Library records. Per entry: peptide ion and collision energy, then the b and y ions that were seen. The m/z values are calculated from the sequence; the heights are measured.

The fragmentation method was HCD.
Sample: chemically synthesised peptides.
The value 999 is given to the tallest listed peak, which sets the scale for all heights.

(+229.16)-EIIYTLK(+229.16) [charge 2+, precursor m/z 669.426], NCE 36
359.213 <999> b1
376.276 <599> y1
472.297 <889> b2
489.360 <290> y2
585.381 <749> b3
590.407 <529> y3
748.444 <410> b4
753.471 <789> y4
849.492 <360> b5
866.555 <509> y5
962.576 <140> b6
979.639 <360> y6

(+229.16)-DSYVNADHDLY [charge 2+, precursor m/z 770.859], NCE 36
182.081 <20> y1
345.197 <100> b1
432.229 <120> b2
547.251 <40> y4
566.267 <190> b8++
595.292 <450> b3
623.781 <589> b9++
680.323 <30> b10++
694.361 <350> b4
808.404 <350> b5
879.441 <190> b6
994.468 <999> b7

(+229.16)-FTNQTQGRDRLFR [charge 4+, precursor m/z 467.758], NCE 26
296.190 <999> y4++
478.586 <333> b10+++
516.281 <333> b11+++
639.325 <666> b9++

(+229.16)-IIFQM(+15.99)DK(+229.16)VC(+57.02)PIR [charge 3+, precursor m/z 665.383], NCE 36
175.119 <928> y1
343.254 <714> b1
385.256 <214> y3
456.338 <571> b2
501.310 <999> y6++
545.286 <143> y4
558.823 <143> y7++
603.407 <285> b3
675.896 <71> b7++
731.465 <143> b4
805.446 <71> b9++
826.447 <71> y11++
878.501 <214> b5
1001.613 <71> y6

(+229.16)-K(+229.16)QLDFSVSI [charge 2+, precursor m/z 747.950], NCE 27
219.134 <70> y2
318.202 <10> y3
472.302 <450> b4++
545.837 <130> b5++
552.303 <10> y5
587.428 <20> b1
589.353 <400> b6++
638.887 <999> b7++
682.403 <609> b8++
828.571 <10> b3
943.598 <30> b4
1090.666 <20> b5
1177.698 <20> b6
1276.767 <30> b7

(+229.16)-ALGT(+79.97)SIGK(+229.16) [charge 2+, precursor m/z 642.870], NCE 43
301.207 <999> b1
376.276 <519> y1
414.291 <420> b2
433.297 <609> y2
471.313 <200> b3
546.381 <180> y3
633.413 <270> y4
652.327 <20> b4
739.359 <20> b5

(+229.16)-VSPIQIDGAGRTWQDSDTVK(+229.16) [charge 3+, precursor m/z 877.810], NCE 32
329.239 <320> b1
376.276 <260> y1
416.271 <270> b2
475.344 <40> y2
576.392 <310> y3
626.407 <70> b4
662.383 <50> b11++
691.419 <20> y4
754.466 <90> b5
761.397 <40> y11++
778.451 <330> y5
825.426 <999> y13++
867.550 <40> b6
869.976 <70> b14++
882.939 <60> y14++
893.478 <60> y6
927.489 <370> b15++
939.481 <30> y15++
982.577 <360> b7
1003.511 <40> y16++
1028.518 <200> b17++
1108.579 <110> y18++
1110.636 <30> b9
1128.577 <20> b19++
1152.095 <170> y19++
1308.663 <20> y9

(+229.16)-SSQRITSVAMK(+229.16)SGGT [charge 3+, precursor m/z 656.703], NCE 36
120.066 <184> y1
177.087 <105> y2
317.202 <315> b1
321.140 <53> y4
344.701 <999> b4++
401.243 <105> b5++
404.234 <315> b2
440.742 <53> y7++
451.766 <131> b6++
495.283 <342> b7++
532.293 <237> b3
544.817 <394> b8++
580.335 <579> b9++
645.856 <315> b10++
678.398 <579> y5
688.394 <79> b4
782.938 <53> y13++
809.439 <631> y6
824.484 <79> b11++
826.454 <131> y14++
880.476 <920> y7
979.544 <210> y8
1066.576 <237> y9
1088.626 <53> b8
1159.663 <158> b9
1167.624 <237> y10
1280.708 <131> y11
1290.704 <158> b10

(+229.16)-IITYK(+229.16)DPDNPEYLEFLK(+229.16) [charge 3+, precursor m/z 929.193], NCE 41
343.254 <829> b1
376.276 <719> y1
456.338 <410> b2
489.360 <370> y2
539.357 <160> b5++
557.386 <320> b3
596.871 <999> b6++
636.428 <370> y3
645.397 <20> b7++
702.911 <420> b8++
720.449 <120> b4
759.932 <240> b9++
765.471 <270> y4
808.458 <40> b10++
872.980 <140> b11++
878.555 <160> y5
954.511 <50> b12++
1011.053 <10> b13++
1041.618 <110> y6
1075.575 <10> b14++
1077.707 <30> b5
1170.661 <30> y7
1192.734 <120> b6
1267.714 <90> y8
1381.756 <30> y9
1404.814 <20> b8
1518.857 <20> b9
1593.836 <30> y11

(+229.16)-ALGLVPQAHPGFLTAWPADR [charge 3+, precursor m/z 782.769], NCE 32
175.119 <140> y1
301.207 <50> b1
414.291 <50> b2
458.236 <120> y4
471.313 <40> b3
558.840 <280> b9++
584.397 <230> b4
607.366 <20> b10++
615.817 <170> y11++
635.877 <50> b11++
644.315 <70> y5
683.465 <939> b5
684.346 <70> y12++
709.411 <80> b12++
715.352 <80> y6
719.865 <20> y13++
765.953 <70> b13++
816.400 <130> y7
832.421 <140> y15++
851.996 <70> b15++
881.955 <10> y16++
908.577 <130> b7
929.484 <90> y8
945.035 <70> b16++
967.008 <30> y18++
979.614 <410> b8
1023.550 <10> y19++
1076.552 <50> y9
1086.594 <60> b19++
1116.673 <100> b9
1133.574 <120> y10
1230.627 <999> y11
1367.686 <50> y12
1438.723 <20> y13
1663.834 <30> y15

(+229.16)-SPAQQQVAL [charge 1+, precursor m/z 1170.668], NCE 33
317.202 <539> b1
414.255 <20> b2
485.292 <320> b3
558.325 <10> y5
613.351 <559> b4
741.409 <579> b5
854.473 <180> y8
869.468 <999> b6
968.536 <599> b7
1039.573 <310> b8

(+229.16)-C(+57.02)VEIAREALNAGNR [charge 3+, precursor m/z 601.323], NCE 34
175.119 <699> y1
346.183 <100> y3
390.201 <300> b1
417.220 <200> y4
479.771 <300> b6++
489.269 <200> b2
531.263 <400> y5
536.286 <200> y10++
544.292 <200> b7++
579.811 <200> b8++
592.828 <899> y11++
618.312 <999> b3
636.353 <200> b9++
644.347 <300> y6
693.374 <400> b10++
706.884 <100> y13++
715.385 <500> y7
728.893 <200> b11++
731.396 <400> b4
757.403 <200> b12++
802.433 <200> b5
814.425 <300> b13++
844.427 <300> y8